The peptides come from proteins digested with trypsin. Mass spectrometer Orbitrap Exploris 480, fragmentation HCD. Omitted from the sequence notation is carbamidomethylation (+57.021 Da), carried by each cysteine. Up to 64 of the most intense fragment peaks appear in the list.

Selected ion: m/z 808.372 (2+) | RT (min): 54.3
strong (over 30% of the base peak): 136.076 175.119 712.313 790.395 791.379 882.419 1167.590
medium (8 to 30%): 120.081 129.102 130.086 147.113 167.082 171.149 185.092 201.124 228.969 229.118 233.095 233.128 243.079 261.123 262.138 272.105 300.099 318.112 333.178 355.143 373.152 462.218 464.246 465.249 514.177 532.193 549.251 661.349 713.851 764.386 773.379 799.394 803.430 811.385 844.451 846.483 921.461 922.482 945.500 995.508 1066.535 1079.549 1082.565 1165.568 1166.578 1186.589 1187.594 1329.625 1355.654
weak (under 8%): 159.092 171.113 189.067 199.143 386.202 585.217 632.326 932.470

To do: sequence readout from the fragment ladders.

Converting the precursor at m/z 808.372 (2+) to neutral mass gives 1614.729 Da.

In the y series, reading runs from the C-terminus and begins at water plus a proton (19.018):
y1 147.113: +128.095 = K
y2 262.138: +115.025 = D
y3 333.178: +71.040 = A
y4 462.218: +129.040 = E
y5 549.251: +87.033 = S
y6 712.313: +163.062 = Y
y7 811.385: +99.072 = V
y8 882.419: +71.034 = A
y9 995.508: +113.089 = L/I
y10 1066.535: +71.027 = A
y11 1167.590: +101.055 = T
y13 1355.654: +188.064 = perhaps G + M, or S + T (order unknown)
What is left from the last y ion to MH+: 260.08 = perhaps E + M (order unknown)

Partial sequence: <gap 260.08><gap 188.064>TALAVYSEADK. Mass does not tell L from I, so L stands for either.

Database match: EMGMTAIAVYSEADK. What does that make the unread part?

260.08 = EM (calculated 260.083)
188.064 = GM (calculated 188.062)
Total: 1614.727 Da calculated, 1614.729 Da from the precursor.

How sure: confident
Peak annotations:
ion	m/z
y1	147.113
y2	262.138
y3	333.178
y4	462.218
y5	549.251
y6	712.313
y7	811.385
y8	882.419
y9	995.508
y10	1066.535
y11	1167.590
y13	1355.654
b3	318.112
y1-H2O	129.102
y1-NH3	130.086
b2-H2O	243.079
b3-H2O	300.099
b5-H2O	532.193
a2	233.095
imm(Y)	136.076